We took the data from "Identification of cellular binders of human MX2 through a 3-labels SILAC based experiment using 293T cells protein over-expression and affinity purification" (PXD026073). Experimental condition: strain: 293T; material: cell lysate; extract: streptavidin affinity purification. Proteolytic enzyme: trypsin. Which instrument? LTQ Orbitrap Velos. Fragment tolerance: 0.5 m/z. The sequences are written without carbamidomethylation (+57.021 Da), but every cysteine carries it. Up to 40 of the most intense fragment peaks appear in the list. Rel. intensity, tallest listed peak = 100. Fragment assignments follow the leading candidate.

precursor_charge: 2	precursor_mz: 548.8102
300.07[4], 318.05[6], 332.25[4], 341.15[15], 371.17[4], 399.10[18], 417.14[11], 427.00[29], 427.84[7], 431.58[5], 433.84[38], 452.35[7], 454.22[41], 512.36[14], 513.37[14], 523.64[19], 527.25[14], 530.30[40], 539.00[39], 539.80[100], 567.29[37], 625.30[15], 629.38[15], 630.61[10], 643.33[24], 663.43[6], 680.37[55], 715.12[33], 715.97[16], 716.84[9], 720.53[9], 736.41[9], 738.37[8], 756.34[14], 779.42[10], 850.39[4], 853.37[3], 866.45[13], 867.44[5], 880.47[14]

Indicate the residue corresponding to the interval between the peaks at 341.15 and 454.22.
Gap of 113.07 observed, consistent with residue mass 113.08 for leucine or isoleucine (L/I).

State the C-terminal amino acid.
Arginine [R].

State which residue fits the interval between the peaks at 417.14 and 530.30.
The step is 113.16; leucine or isoleucine (L/I) has residue mass 113.08 and matches it.

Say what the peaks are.
539.80 precursor-H2O++ | 680.37 y5+ | 454.22 y3+ | 530.30 b5+ | 567.29 y4+ | 643.33 b6+ | 399.10 b4-H2O+ | 341.15 y2+ | 625.30 b6-H2O+ | 880.47 y7+ | 756.34 b7+ | 417.14 b4+ | 779.42 y6+ | 738.37 b7-H2O+ | 663.43 y5-NH3+ | 318.05 b3+ | 300.07 b3-H2O+

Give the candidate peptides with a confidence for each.
TDTVLILCR(+6.02)
Conf.: 0.99
Other possibilities: none found

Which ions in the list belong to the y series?
y2, y3, y4, y5, y6 and y7.